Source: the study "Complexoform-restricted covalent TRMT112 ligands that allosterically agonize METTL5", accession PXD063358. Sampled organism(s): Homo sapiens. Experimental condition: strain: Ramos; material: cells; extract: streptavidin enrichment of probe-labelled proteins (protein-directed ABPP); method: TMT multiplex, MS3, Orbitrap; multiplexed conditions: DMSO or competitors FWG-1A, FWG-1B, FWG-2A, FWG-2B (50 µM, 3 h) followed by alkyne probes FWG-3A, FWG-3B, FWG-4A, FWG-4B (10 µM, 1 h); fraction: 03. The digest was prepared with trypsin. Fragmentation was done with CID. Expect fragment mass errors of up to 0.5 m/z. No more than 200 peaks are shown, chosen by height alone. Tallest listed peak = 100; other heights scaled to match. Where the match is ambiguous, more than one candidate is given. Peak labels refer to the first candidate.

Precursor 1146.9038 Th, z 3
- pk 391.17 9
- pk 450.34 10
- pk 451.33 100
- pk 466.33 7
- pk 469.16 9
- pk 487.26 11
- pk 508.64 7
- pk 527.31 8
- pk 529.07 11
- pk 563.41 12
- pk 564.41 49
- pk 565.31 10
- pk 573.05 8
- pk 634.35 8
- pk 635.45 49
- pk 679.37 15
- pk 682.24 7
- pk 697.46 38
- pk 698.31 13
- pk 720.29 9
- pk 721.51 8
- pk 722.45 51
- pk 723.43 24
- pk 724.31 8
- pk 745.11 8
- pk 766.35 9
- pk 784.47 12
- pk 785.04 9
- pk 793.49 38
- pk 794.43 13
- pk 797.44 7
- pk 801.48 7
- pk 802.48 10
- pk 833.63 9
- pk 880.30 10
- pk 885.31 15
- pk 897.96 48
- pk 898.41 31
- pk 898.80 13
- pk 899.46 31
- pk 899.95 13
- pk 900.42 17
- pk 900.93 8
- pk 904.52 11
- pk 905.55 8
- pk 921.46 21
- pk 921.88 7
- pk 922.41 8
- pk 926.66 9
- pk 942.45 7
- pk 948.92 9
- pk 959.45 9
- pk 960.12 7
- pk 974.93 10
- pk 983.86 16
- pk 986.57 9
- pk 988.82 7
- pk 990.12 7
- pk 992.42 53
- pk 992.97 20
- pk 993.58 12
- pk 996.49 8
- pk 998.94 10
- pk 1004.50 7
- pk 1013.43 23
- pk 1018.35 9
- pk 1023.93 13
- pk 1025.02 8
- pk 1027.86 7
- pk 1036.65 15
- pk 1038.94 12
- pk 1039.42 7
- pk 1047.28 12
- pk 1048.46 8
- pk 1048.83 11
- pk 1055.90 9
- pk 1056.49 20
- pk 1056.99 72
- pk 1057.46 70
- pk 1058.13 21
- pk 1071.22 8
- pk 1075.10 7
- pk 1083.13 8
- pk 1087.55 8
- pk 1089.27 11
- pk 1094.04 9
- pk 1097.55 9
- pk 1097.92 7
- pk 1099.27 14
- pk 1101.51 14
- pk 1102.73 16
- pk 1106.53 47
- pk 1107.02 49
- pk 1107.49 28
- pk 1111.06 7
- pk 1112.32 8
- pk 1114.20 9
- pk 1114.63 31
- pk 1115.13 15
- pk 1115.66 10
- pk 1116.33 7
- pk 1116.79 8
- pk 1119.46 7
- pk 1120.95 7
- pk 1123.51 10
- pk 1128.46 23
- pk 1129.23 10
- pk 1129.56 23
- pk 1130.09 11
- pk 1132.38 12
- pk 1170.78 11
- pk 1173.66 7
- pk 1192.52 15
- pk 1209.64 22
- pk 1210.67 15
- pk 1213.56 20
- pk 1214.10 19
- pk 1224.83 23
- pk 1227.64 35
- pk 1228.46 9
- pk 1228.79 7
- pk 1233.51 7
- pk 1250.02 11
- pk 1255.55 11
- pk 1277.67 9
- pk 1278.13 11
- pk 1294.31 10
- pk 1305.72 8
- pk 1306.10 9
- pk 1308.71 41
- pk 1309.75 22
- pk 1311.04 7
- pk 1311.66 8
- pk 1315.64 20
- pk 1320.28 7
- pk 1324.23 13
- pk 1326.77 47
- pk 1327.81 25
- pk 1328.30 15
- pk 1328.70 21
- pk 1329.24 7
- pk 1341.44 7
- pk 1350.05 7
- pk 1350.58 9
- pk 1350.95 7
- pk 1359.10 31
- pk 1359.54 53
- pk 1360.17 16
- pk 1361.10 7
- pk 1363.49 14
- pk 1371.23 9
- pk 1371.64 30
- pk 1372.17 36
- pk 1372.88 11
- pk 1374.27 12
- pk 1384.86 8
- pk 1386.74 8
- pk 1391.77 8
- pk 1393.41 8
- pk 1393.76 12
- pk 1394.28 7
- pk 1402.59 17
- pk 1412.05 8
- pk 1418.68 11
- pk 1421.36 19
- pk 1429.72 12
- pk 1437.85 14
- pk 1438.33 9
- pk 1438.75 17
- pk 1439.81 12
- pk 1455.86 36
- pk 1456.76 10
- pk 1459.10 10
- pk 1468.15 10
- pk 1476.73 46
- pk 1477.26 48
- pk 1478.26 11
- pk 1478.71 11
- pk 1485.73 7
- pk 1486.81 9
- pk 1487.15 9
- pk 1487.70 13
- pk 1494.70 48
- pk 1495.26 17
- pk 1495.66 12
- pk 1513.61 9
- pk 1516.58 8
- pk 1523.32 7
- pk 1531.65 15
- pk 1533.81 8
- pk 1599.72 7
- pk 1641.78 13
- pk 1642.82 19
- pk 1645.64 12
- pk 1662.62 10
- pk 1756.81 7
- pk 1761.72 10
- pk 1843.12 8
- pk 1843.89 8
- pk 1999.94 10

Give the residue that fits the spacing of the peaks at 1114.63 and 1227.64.
Here the gap is 113.01, a match for leucine or isoleucine (L/I) with its residue mass of 113.08.

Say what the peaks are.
{"451.33": "y1 +K[+304.2071]", "564.41": "y2 +I", "635.45": "y3 +A", "722.45": "y4 +S", "793.49": "y5 +A", "921.46": "y6 +Q", "1036.65": "y7 +D", "1224.83": "y9 +ST", "1311.66": "y10 +S", "1439.81": "y11 +Q", "785.04": "y12 2+ +E", "992.42": "y16 2+", "1056.99": "y17 2+ +E", "1107.02": "y18 2+ +V", "1213.56": "y20 2+ +TL", "1277.67": "y21 2+ +Q", "1328.30": "y22 2+ +T", "1371.64": "y23 2+ +S", "1476.73": "y25 2+ +PI", "487.26": "b5", "697.46": "b7 +PI", "784.47": "b8 +S", "1114.63": "b11 +TQT", "1227.64": "b12 +L", "1326.77": "b13 +V", "1455.86": "b14 +E", "1641.78": "b16 +GE", "1999.94": "b19 +NDE", "1359.54": "b26 2+", "1402.59": "b27 2+ +S", "1438.33": "b28 2+ +A", "1494.70": "b29 2+ +I", "904.52": "y6-NH3", "679.37": "b7-H2O", "996.49": "b10-NH3", "1209.64": "b12-H2O", "1308.71": "b13-H2O", "1485.73": "b29-H2O 2+", "1097.55": "b11-NH3 or y18-H2O 2+", "565.31": "y2 M+1", "698.31": "b7 M+1", "723.43": "y4 M+1", "794.43": "y5 M+1", "905.55": "y6-NH3 M+1", "1228.46": "b12 M+1", "1327.81": "b13 M+1", "1456.76": "b14 M+1"}

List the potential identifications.
TVASQPISTQTLVEGENDEQSSTDQASAIK[+304.2071]
Confidence in the match: 99%
Alternative assignments: nothing close